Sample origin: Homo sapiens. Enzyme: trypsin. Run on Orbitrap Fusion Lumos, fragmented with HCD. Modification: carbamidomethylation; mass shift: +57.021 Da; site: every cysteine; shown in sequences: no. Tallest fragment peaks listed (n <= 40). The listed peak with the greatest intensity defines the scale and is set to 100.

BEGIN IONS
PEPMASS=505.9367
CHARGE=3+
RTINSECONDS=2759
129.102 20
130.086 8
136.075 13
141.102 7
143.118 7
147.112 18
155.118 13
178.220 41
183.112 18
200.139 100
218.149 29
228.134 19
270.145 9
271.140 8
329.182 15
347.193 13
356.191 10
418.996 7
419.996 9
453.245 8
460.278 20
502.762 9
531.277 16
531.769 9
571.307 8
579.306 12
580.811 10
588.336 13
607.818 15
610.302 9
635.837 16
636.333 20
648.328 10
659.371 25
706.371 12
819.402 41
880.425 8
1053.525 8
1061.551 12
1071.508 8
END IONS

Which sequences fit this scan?
NLQVK[GG]CAQIEAK
Certainty: 0.99

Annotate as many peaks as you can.
mz,ion
129.102,y1-H2O
130.086,y1-NH3
147.112,y1
200.139,a2
218.149,y2
228.134,b2
329.182,y3-H2O
347.193,y3
356.191,b3
460.278,y4
531.277,y8++
571.307,y5-NH3
580.811,y9++
588.336,y5
635.837,y10-H2O++
636.333,y10-NH3++
659.371,y6
819.402,y7
1061.551,y8

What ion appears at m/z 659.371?
m/z 659.371 is identified as y6, representing the last 6 residues (AQIEAK), charge 1+.

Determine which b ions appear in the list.
b2 and b3.

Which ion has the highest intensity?
m/z 200.139 is assigned as a2, that is, the first 2 residues (NL), charge 1+, minus CO.